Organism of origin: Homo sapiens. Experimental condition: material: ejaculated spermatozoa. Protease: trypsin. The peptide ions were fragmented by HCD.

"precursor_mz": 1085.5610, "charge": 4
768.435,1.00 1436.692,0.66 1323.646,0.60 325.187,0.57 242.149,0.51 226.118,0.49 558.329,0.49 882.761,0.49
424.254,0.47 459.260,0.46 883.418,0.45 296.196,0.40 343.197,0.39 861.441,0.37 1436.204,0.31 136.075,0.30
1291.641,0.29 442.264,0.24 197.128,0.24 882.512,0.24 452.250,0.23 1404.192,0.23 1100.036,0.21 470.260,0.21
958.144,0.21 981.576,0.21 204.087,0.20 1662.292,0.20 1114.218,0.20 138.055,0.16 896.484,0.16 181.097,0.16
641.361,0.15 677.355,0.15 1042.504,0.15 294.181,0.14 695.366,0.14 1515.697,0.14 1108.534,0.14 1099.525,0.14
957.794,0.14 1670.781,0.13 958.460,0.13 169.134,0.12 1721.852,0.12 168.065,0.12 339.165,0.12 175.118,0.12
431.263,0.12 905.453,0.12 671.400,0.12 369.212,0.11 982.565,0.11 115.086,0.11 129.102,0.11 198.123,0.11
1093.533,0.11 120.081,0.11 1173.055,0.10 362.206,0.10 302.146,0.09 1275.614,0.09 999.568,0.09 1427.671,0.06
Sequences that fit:
* IQTVPVVYVPTLGTPQPGFFNSTSSPPHFM[Oxidation]SLQPPLAQSR: very likely
Mods: oxidation on M30
Chemical formula: C199H304N50O57S
Matched intensity: 70%
Bonds covered: 13 of 39
Observed mass: 4338.215 Da
Ions assigned:
768.435,1.00(y7) 1436.692,0.66(unknown) 1323.646,0.60(y24 2+) 325.187,0.57(b3-H2O) 242.149,0.51(b2) 226.118,0.49(int. PQ) 558.329,0.49(int. PVVYV) 882.761,0.49(y24 3+)
424.254,0.47(b4-H2O) 459.260,0.46(int. PVVY) 883.418,0.45(unknown) 296.196,0.40(int. VPV) 343.197,0.39(b3) 861.441,0.37(y15 2+) 1436.204,0.31(y26 2+) 136.075,0.30(Y immonium)
1291.641,0.29(y24-CH4SO 2+) 442.264,0.24(b4) 197.128,0.24(int. VP) 882.512,0.24(b8-H2O) 452.250,0.23(unknown) 1404.192,0.23(y26-CH4SO 2+) 1100.036,0.21(unknown) 470.260,0.21(int. PTLGT)
958.144,0.21(unknown) 981.576,0.21(b9-H2O) 204.087,0.20(unknown) 1662.292,0.20(y31-NH3 2+) 1114.218,0.20(y31 3+) 138.055,0.16(unknown) 896.484,0.16(y8) 181.097,0.16(unknown)
641.361,0.15(unknown) 677.355,0.15(unknown) 1042.504,0.15(y19 2+) 294.181,0.14(unknown) 695.366,0.14(unknown) 1515.697,0.14(unknown) 1108.534,0.14(unknown) 1099.525,0.14(y20 2+)
957.794,0.14(y26 3+) 1670.781,0.13(unknown) 958.460,0.13(unknown) 169.134,0.12(int. VP-CO) 1721.852,0.12(y15) 168.065,0.12(unknown) 339.165,0.12(unknown) 175.118,0.12(y1)
431.263,0.12(unknown) 905.453,0.12(unknown) 671.400,0.12(unknown) 369.212,0.11(int. PTLG) 982.565,0.11(b9-NH3) 115.086,0.11(unknown) 129.102,0.11(unknown) 198.123,0.11(int. PQ-CO)
1093.533,0.11(unknown) 120.081,0.11(F immonium) 1173.055,0.10(y21 2+) 362.206,0.10(int. VVY) 302.146,0.09(unknown) 1275.614,0.09(unknown) 999.568,0.09(b9) 1427.671,0.06(y26-NH3 2+)